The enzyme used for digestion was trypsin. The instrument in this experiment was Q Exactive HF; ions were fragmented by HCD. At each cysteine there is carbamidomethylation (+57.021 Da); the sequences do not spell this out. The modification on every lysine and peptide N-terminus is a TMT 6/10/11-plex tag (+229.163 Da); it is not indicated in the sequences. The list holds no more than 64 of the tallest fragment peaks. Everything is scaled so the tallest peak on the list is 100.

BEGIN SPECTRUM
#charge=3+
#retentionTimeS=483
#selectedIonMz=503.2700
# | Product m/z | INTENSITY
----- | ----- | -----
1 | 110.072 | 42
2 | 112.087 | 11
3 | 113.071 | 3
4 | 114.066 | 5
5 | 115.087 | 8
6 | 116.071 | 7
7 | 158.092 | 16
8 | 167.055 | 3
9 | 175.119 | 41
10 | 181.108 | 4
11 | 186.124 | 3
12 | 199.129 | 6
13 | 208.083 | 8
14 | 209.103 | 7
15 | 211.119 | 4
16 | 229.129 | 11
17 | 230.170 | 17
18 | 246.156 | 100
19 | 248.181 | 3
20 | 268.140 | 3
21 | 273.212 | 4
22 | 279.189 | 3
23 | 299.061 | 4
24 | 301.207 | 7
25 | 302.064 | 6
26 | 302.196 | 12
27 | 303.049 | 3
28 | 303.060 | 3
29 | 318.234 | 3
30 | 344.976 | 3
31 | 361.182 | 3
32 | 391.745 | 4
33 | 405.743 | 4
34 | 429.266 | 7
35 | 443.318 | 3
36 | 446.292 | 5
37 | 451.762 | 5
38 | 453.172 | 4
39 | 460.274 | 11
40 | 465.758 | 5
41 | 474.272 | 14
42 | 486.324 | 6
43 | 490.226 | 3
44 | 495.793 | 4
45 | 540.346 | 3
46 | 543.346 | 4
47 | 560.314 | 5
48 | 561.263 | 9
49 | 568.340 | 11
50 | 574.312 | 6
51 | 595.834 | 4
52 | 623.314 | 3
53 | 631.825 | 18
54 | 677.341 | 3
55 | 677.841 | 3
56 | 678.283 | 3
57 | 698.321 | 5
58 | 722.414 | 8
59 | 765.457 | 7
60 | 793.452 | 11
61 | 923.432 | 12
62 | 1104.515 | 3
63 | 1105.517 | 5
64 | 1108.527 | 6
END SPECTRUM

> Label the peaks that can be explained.
y1 175.119
y2 246.156
y3 361.182
y4 490.226
y5 561.263
y6 698.321
y9 923.432
b1 301.207
b2 429.266
b6 2+ 405.743
b7 2+ 474.272
b9 2+ 574.312
b10 2+ 631.825
y1-NH3 158.092
y2-NH3 229.129
b3-NH3 568.340
b5-NH3 722.414
b6-NH3 793.452
b7-NH3 2+ 465.758
b10-NH3 2+ 623.314
a1 273.212
internal AH-CO 181.108
internal AH 209.103
internal HAED 453.172
imm. H 110.072
imm. R-NH3 112.087
whole tag 230.170

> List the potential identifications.
AQRPGAHAEDAR
Estimated confidence: confident
Also possible: none found